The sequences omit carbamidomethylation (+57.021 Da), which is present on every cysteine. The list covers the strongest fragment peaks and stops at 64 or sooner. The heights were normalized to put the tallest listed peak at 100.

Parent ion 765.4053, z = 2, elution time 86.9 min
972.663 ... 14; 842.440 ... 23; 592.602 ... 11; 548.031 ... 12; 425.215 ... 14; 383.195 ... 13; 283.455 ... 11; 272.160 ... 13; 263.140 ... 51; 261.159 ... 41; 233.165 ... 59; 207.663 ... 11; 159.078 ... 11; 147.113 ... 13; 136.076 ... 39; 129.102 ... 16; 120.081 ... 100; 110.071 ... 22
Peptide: LFENALFSALYNK (90%)
Chemical formula: C73H108N16O20
Calculated monoisotopic mass: 1528.7926 Da
Matched intensity: 66%
Backbone bonds with an ion: 3 of 12
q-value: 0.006
Observed mass: 1528.796 Da
Residues the ladder does not order: L1-F2, E3-L6, F7-N12
Assignments: 120.081 [Imm-F], 129.102 [y1-H2O], 136.076 [Imm-Y], 147.113 [y1], 159.078 [SA internal], 233.165 [a2], 261.159 [b2], 272.160 [SAL internal], 842.440 [y7]

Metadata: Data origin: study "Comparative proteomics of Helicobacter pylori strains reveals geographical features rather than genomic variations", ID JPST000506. Recorded for this sample: organism: Helicobacter pylori. The digesting enzyme was trypsin.